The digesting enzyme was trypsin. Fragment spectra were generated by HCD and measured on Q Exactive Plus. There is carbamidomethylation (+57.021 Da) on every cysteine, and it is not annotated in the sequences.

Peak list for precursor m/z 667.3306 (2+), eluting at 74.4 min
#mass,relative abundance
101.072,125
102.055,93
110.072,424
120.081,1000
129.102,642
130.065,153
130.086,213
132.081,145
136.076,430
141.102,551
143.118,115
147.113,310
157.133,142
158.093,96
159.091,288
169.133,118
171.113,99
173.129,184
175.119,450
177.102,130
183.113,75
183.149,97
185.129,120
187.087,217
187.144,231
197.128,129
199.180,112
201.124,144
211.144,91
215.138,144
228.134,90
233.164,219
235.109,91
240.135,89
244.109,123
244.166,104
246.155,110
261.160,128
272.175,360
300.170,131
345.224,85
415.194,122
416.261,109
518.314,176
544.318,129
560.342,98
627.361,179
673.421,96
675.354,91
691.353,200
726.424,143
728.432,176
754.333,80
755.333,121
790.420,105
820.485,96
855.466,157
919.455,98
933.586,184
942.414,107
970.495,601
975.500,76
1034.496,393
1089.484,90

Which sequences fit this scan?
LWDEVM(ox)QAVAR - confident, 99%

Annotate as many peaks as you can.
y9-CH4SO 970.495; y1 175.119; y9 1034.496; a2 272.175; imm(W) 159.091; y6 691.353; y8-CH4SO 855.466; y7-CH4SO 726.424; b2 300.170; y5 544.318; imm(Q) 101.072; b3 415.194; y2 246.155; y4 416.261; y7 790.420; y8 919.455; y1-NH3 158.093; imm(E) 102.055; y3 345.224

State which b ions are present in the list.
b2 and b3.

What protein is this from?
TRPM8 channel-associated factor 1 (TCAF1, Q9Y4C2), residues 690 to 700.

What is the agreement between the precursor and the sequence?
Taking 667.3321 as the calculated m/z, the error equals -2.2 ppm.

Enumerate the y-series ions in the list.
y1, y2, y3, y4, y5, y6, y7, y8 and y9.